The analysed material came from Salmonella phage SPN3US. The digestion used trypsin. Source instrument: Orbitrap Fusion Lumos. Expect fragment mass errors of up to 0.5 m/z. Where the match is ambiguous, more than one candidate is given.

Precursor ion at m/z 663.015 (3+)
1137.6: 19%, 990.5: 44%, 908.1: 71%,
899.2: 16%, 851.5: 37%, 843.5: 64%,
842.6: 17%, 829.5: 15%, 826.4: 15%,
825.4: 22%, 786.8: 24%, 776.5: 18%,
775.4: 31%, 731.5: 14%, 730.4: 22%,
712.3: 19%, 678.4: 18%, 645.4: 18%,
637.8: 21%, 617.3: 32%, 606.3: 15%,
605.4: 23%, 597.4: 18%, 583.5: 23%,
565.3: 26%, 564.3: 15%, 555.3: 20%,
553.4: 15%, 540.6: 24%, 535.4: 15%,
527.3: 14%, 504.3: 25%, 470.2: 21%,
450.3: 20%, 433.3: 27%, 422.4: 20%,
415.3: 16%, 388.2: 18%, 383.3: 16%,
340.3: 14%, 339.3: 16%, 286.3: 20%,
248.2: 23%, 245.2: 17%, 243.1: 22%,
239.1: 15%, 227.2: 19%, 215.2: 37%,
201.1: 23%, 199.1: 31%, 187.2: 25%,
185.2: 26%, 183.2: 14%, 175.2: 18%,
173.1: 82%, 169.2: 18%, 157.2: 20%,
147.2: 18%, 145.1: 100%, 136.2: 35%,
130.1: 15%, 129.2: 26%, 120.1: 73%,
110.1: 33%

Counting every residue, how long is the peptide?
18 residues in total.

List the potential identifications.
1. TALELNAHFFPELAGQTK: very high

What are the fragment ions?
y(1) at 147.2 | y(2) at 248.2 | y(4) at 433.3 | y(5) at 504.3 | y(6) at 617.3 | y(8) at 843.5 | y(8)^2 at 422.4 | y(9) at 990.5 | y(10) at 1137.6 | y(11)^2 at 637.8 | y(13)^2 at 730.4 | y(15)^2 at 851.5 | y(16)^2 at 908.1 | b(2) at 173.1 | b(3) at 286.3 | b(4) at 415.3 | y(15)-H2O^2 at 842.6 | y(16)-H2O^2 at 899.2 | a(2) at 145.1 | immonium H at 110.1 | immonium F at 120.1

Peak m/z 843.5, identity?
The peak at m/z 843.5 is the ion y(8), which here means the last 8 residues (PELAGQTK), charge 1+.

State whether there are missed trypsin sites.
Missed cleavages: none.

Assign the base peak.
m/z 145.1: a(2), the first 2 residues (TA), charge 1+, minus CO.